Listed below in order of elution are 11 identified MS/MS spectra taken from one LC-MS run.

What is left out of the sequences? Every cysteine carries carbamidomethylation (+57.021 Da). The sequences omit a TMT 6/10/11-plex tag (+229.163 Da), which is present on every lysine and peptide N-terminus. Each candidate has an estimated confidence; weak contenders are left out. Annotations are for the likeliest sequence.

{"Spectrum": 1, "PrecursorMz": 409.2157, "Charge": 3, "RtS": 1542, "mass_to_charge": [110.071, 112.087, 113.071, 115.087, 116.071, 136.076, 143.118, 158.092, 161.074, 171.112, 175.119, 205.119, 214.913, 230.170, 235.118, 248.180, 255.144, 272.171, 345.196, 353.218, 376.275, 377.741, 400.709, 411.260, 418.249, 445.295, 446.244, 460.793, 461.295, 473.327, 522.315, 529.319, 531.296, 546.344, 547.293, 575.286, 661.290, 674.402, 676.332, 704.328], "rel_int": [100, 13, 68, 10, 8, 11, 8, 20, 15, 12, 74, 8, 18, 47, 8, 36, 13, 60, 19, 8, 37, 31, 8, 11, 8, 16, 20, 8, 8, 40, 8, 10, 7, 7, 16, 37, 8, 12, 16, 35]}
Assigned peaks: 175.119 y1; 272.171 y2; 205.119 y3++; 522.315 y4; 345.196 b1; 446.244 b2; 575.286 b3; 704.328 b4; 158.092 y1-NH3; 255.144 y2-NH3; 418.249 a2; 547.293 a3; 676.332 a4; 235.118 int HP; 110.071 H immonium; 112.087 R-NH3 immonium; 230.170 tag ion
Proposed sequence: DTEELHPR [0.99]

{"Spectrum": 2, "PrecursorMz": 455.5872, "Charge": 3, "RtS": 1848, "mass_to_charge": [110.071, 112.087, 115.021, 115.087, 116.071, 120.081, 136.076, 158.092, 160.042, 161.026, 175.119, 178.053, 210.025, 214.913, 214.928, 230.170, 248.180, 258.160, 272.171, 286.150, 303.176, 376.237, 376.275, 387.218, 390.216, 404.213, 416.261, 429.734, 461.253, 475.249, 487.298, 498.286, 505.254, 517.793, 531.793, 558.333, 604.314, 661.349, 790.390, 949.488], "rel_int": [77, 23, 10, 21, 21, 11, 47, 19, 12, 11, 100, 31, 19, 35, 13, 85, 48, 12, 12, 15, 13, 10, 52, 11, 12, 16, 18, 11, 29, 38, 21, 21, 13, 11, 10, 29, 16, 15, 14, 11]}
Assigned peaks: 175.119 y1; 303.176 y2; 416.261 y3; 487.298 y4; 558.333 y5; 258.160 b2++; 404.213 b4++; 949.488 b6; 475.249 b6++; 531.793 b7++; 158.092 y1-NH3; 286.150 y2-NH3; 498.286 b2-NH3; 661.349 b3-NH3; 790.390 b4-NH3; 112.087 R-NH3 immonium; 136.076 Y immonium; 230.170 tag ion
Proposed sequence: ERYEAAIQR [0.99]

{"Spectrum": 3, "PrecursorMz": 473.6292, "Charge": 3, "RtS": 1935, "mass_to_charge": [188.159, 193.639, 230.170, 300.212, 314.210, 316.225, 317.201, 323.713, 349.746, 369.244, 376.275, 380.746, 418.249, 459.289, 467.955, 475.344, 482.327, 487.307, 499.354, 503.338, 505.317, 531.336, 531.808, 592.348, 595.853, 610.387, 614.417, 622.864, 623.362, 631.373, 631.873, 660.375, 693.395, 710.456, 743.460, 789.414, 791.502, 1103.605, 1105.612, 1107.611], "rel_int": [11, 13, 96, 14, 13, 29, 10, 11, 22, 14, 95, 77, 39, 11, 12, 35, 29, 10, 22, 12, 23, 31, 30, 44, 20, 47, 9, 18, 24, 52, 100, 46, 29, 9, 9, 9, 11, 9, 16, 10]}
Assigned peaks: 376.275 y1; 505.317 y2; 592.348 y3; 693.395 y4; 193.639 b1++; 499.354 b2; 314.210 b3++; 487.307 y2-H2O; 482.327 b2-NH3; 610.387 b3-NH3; 467.955 precursor-NH3+++; 230.170 tag ion
Proposed sequence: RLQVTSEK [0.99]

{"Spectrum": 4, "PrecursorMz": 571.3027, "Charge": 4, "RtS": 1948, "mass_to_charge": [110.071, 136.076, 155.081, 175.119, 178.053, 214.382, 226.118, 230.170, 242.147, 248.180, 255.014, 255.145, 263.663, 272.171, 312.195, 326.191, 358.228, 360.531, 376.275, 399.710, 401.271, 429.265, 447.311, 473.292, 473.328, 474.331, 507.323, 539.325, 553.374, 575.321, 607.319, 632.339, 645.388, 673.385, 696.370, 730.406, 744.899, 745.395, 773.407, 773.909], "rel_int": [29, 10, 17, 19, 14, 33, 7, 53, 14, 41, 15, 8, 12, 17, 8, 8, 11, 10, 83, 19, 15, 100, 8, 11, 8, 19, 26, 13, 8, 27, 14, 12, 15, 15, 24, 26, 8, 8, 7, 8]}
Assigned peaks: 376.275 y1; 607.319 y8++; 358.228 b2; 429.265 b3; 673.385 b5; 730.406 b6; 575.321 y8-CH4SO++; 401.271 a3; 645.388 a5; 226.118 int GAP; 110.071 H immonium; 230.170 tag ion
Proposed sequence: AGAPFGPGANPM[Oxidation]HGRDQK [0.90]

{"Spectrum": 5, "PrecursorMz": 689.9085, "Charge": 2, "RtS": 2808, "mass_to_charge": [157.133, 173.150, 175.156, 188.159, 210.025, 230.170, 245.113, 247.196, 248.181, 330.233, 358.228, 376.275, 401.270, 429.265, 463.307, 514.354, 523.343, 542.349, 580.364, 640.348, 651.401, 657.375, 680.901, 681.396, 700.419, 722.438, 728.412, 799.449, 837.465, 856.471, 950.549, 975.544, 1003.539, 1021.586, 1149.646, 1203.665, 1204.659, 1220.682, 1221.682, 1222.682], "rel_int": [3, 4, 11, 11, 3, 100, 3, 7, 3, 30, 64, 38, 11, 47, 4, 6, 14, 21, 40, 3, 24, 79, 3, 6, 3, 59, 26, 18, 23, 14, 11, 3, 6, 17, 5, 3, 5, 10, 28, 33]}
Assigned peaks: 376.275 y1; 523.343 y2; 580.364 y3; 651.401 y4; 722.438 y5; 837.465 y6; 950.549 y7; 1021.586 y8; 358.228 b1; 429.265 b2; 542.349 b3; 657.375 b4; 728.412 b5; 799.449 b6; 856.471 b7; 1003.539 b8; 640.348 b4-NH3; 330.233 a1; 401.270 a2; 514.354 a3; 700.419 a5; 975.544 a8; 680.901 precursor-H2O++; 681.396 precursor-NH3++; 230.170 tag ion
Proposed sequence: QALDAAGFK [0.99]

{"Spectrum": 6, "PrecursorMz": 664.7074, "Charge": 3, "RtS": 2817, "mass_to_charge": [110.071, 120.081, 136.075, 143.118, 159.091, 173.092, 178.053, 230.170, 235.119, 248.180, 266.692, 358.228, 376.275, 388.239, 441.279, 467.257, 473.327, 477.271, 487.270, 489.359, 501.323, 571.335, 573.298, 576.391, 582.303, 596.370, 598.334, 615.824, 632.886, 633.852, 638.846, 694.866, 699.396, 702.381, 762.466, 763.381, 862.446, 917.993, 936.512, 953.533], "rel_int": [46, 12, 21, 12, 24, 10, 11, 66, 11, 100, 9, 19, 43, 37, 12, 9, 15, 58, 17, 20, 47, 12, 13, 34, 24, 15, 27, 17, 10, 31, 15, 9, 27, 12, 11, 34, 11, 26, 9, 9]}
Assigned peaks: 376.275 y1; 489.359 y2; 576.391 y3; 762.466 y4; 358.228 b1; 953.533 b7; 477.271 b7++; 615.824 b9++; 596.370 b3-NH3; 936.512 b7-NH3; 136.075 Y immonium; 159.091 W immonium; 230.170 tag ion
Proposed sequence: QVRPGADYNWSLK [0.99]

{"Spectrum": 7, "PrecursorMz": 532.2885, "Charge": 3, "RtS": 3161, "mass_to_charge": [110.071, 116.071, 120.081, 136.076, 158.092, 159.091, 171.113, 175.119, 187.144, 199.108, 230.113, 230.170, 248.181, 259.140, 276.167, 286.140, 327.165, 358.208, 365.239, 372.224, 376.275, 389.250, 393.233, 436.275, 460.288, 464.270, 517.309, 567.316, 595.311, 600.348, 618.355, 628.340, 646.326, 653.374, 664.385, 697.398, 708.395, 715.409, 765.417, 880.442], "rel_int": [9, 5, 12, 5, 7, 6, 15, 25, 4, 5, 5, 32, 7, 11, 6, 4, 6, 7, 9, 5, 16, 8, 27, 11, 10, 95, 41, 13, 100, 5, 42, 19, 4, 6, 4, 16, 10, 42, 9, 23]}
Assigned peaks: 175.119 y1; 276.167 y2; 389.250 y3; 460.288 y4; 517.309 y5; 618.355 y6; 715.409 y7; 358.208 y7++; 393.233 b1; 464.270 b2; 595.311 b3; 708.395 b4; 765.417 b5; 880.442 b6; 158.092 y1-NH3; 259.140 y2-NH3; 372.224 y3-NH3; 600.348 y6-H2O; 697.398 y7-H2O; 365.239 a1; 436.275 a2; 567.316 a3; 171.113 int IG; 199.108 int PT; 230.113 int TGA; 286.140 int IGD; 327.165 int PTGA; 136.076 Y immonium; 230.170 tag ion
Proposed sequence: YAMIGDPTGALTR [0.99]

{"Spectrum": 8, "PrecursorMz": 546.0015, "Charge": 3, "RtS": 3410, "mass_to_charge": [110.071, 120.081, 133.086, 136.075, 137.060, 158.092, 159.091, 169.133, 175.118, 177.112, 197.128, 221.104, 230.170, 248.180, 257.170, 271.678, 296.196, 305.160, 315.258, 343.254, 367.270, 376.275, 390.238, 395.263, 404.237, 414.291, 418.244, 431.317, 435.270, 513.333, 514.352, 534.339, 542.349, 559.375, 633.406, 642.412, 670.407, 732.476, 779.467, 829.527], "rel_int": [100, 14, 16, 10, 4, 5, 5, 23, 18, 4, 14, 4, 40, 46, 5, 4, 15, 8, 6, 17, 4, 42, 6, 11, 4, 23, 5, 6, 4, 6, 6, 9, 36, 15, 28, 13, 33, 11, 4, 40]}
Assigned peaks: 175.118 y1; 435.270 y3; 534.339 y4; 633.406 y5; 732.476 y6; 829.527 y7; 343.254 b1; 414.291 b2; 542.349 b3; 670.407 b4; 404.237 b5++; 158.092 y1-NH3; 305.160 y2-NH3; 418.244 y3-NH3; 315.258 a1; 514.352 a3; 642.412 a4; 169.133 int PV-CO; 197.128 int PV; 296.196 int PVV; 395.263 int PVVV; 110.071 H immonium; 120.081 F immonium; 230.170 tag ion
Proposed sequence: LAQQHPVVVLFR [0.99]

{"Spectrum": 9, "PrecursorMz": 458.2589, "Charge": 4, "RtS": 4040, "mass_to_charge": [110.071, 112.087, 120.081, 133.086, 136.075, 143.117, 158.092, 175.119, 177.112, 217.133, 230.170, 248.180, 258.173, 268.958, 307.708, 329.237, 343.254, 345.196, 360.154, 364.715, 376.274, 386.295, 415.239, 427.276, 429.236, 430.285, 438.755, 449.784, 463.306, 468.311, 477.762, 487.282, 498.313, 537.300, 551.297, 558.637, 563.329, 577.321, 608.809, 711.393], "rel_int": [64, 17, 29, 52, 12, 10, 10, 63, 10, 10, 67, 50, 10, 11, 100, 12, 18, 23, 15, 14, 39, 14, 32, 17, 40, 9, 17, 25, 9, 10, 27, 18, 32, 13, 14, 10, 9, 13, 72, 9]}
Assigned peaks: 175.119 y1; 258.173 y4++; 307.708 y5++; 438.755 y7++; 487.282 y8++; 329.237 b1; 364.715 b4++; 429.236 b5++; 477.762 b6++; 551.297 b7++; 608.809 b8++; 158.092 y1-NH3; 427.276 y3-NH3; 498.313 y4-NH3; 468.311 b2-NH3; 711.393 b4-NH3; 360.154 int PFD; 112.087 R-NH3 immonium; 120.081 F immonium; 230.170 tag ion
Proposed sequence: VRENEPFDVALRR [0.99]

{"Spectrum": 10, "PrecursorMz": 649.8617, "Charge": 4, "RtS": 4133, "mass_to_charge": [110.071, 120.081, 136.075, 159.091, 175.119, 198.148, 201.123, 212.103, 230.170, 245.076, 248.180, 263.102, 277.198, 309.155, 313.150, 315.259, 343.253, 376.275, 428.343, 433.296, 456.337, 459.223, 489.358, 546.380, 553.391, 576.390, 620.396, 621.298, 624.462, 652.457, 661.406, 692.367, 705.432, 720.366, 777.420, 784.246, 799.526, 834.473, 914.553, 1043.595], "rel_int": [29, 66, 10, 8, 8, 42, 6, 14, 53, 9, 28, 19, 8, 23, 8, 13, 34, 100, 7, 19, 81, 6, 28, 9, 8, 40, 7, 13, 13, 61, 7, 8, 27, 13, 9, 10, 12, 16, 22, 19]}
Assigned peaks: 376.275 y1; 489.358 y2; 576.390 y3; 705.432 y4; 834.473 y5; 777.420 y12++; 343.253 b1; 456.337 b2; 553.391 b3; 652.457 b4; 799.526 b5; 914.553 b6; 1043.595 b7; 315.259 a1; 428.343 a2; 624.462 a4; 201.123 int SL; 212.103 int PN; 245.076 int DE; 263.102 int FD; 309.155 int PPN; 313.150 int NPT; 459.223 int PVFD; 621.298 int PPNPTN; 120.081 F immonium; 230.170 tag ion
Proposed sequence: ILPVFDEPPNPTNVEESLK [0.99]

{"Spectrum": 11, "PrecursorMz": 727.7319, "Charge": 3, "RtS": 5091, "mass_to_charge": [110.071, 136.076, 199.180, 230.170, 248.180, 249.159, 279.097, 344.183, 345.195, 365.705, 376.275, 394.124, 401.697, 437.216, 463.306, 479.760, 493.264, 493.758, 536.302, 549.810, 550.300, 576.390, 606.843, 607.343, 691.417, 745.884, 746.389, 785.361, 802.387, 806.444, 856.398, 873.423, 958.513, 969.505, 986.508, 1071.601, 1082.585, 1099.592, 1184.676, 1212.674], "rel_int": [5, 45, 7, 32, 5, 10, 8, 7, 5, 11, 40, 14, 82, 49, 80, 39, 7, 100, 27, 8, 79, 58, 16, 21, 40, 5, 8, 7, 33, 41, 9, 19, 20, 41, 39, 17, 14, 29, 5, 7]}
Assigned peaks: 376.275 y1; 463.306 y2; 576.390 y3; 691.417 y4; 806.444 y5; 969.505 y6; 1082.585 y7; 345.195 b1; 344.183 b4++; 802.387 b5; 401.697 b5++; 873.423 b6; 437.216 b6++; 986.508 b7; 493.758 b7++; 1099.592 b8; 550.300 b8++; 1212.674 b9; 606.843 b9++; 745.884 b11++; 785.361 b5-NH3; 856.398 b6-NH3; 958.513 a7; 1071.601 a8; 1184.676 a9; 279.097 int YD; 394.124 int YDD; 136.076 Y immonium; 230.170 tag ion; 607.343 b9++ isotope; 746.389 b11++ isotope
Proposed sequence: DRGEDALIIYDDLSK [0.99]

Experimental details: The protease used was trypsin.